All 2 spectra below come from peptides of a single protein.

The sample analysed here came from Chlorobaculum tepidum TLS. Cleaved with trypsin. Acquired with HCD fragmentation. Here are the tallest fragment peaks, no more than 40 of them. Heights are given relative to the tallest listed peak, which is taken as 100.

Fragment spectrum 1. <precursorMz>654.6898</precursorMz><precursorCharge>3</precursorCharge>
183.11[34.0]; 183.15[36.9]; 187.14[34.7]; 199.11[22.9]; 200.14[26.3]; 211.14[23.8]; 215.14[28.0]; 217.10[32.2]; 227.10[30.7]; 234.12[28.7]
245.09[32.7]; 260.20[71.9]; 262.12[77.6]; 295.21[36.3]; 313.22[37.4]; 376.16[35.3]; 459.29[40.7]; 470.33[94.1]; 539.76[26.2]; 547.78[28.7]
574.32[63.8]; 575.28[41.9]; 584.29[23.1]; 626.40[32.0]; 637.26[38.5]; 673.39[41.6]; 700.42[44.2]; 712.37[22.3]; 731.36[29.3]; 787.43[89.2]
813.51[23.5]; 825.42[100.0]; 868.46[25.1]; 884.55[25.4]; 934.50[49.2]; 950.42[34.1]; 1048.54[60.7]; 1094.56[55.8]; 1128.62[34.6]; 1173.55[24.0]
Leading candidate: KALPESAHDEAITEPLLK
Match probability: 99%
Fragment ions:
ion	m/z
b2-NH3	183.11
y3^2+	187.14
b2	200.14
y2	260.20
b3-H2O	295.21
b3	313.22
y4	470.33
b10^2+	539.76
b11^2+	575.28
internal PESAHD	637.26
y6	700.42
y13^2+	712.37
y7	813.51
y15^2+	825.42
y8	884.55
y10	1128.62
Further peaks fit a co-eluting peptide: FNNFNVDAQLK (2+), giving b2 262.12, b3 376.16, y4 459.29, y5 574.32, y6 673.39, y7 787.43, y8 934.50, y9 1048.54

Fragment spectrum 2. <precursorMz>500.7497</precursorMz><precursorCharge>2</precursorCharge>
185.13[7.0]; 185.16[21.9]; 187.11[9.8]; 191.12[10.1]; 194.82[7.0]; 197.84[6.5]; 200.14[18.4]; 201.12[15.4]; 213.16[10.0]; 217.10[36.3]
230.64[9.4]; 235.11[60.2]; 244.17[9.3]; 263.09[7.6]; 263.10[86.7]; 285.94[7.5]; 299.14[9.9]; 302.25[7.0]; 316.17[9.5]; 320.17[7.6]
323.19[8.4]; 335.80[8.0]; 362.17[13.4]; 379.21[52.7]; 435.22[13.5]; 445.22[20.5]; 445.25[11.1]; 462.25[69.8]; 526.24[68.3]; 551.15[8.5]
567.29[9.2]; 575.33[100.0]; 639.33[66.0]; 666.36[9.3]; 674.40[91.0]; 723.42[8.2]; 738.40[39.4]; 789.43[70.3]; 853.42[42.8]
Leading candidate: FDVIM[Oxidation]GFR
Match probability: 99%
Fragment ions:
ion	m/z
internal VI-CO	185.16
internal VI	213.16
a2	235.11
b2	263.10
y5^2+	320.17
b3	362.17
y3	379.21
y4-CH4SO	462.25
y4	526.24
y5-CH4SO	575.33
y5	639.33
y6-CH4SO	674.40
y6	738.40
y7-CH4SO	789.43
y7	853.42

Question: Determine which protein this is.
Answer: phosphoglycolate phosphatase (gph, Q8KE05).

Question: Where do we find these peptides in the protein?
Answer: KALPESAHDEAITEPLLK (63-80), FDVIMGFR (138-145).

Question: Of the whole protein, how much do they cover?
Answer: 12% of the sequence (26 out of 225 residues).